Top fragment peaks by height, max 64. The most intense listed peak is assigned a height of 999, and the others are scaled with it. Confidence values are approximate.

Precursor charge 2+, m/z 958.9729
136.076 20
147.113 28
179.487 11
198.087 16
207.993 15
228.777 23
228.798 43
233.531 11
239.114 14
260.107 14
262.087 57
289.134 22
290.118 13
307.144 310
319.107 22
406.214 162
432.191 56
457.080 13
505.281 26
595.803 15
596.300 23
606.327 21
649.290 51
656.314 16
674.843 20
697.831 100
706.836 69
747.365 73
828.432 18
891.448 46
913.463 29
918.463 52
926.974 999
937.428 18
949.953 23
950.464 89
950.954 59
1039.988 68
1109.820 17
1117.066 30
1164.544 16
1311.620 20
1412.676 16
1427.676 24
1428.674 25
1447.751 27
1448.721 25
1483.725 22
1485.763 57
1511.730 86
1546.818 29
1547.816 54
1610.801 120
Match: NM[+15.9949]GLYGERVGAFTVVC[+57.0215]K
Confidence in the match: 99%
PTMs: oxidation on M2 and carbamidomethylation on C16
Formula: C83H133N23O25S2
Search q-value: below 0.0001
Taxon: Mus musculus
Order not shown by the fragments: N1-M2, Y5-R8, V9-A11
Explained peaks:
y1	147.113
y2	307.144
y3	406.214
y4	505.281
y5	606.327
y13	1485.763
y15 2+	828.432
b2	262.087
b3	319.107
b4	432.191
b8	937.428
b11	1164.544
b12	1311.620
b12 2+	656.314
b13	1412.676
b13 2+	706.836
b14	1511.730
b15	1610.801
y2-H2O	289.134
y2-NH3	290.118
b2-CH4SO	198.087
b13-H2O 2+	697.831
b14-H2O 2+	747.365
prec-CH4SO 2+	926.974
prec-NH3 2+	950.464
internal VC[+57.0215]	260.107
Imm-Y	136.076

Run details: Derived from Mus musculus. Cleaved with trypsin. The mass spectrometer used was Q Exactive, with HCD as the fragmentation method.